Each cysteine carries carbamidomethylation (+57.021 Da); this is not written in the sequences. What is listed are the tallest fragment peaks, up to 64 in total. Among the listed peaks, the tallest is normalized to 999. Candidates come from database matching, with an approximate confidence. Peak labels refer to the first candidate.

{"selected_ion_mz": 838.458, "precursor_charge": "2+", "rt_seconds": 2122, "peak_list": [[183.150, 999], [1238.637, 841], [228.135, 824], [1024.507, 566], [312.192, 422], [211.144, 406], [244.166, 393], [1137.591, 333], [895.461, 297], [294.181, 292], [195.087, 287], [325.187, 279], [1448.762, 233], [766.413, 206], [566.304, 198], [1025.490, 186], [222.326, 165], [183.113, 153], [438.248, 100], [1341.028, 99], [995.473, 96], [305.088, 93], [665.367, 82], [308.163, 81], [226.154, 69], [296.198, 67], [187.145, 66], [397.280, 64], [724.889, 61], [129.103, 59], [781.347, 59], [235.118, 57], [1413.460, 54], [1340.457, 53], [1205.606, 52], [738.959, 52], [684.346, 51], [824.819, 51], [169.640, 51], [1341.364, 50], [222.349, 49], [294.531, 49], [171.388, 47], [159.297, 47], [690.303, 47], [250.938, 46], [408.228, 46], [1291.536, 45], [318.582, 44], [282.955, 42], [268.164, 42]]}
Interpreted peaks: 244.166 (y2), 438.248 (y4), 566.304 (y5), 665.367 (y6), 766.413 (y7), 895.461 (y8), 1024.507 (y9), 1137.591 (y10), 1238.637 (y11), 1448.762 (y13), 724.889 (y13^2), 228.135 (b2), 325.187 (b3), 129.103 (y1-H2O), 226.154 (y2-H2O), 308.163 (b3-NH3), 183.150 (PI-CO internal), 195.087 (GH internal), 211.144 (PI internal), 235.118 (HP internal), 294.181 (PIT-H2O internal), 312.192 (PIT internal)
Possible sequences: {"LNPITIEETVQGHPK": "near certain, 99%"}
Mods: none | Chemical formula: C74H122N20O24 | Matched intensity: 78% | Protein: Carrier domain-containing protein (SMACR_07671, A0A8S9A141) | Neutral mass: 1674.901 Da

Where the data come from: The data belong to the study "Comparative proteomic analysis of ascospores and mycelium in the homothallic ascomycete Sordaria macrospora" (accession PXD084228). Species sampled: Sordaria macrospora. Sample details: genotype: wild type; medium: SWG medium. Digestion enzyme: trypsin. Data were collected with HCD fragmentation on Q Exactive HF.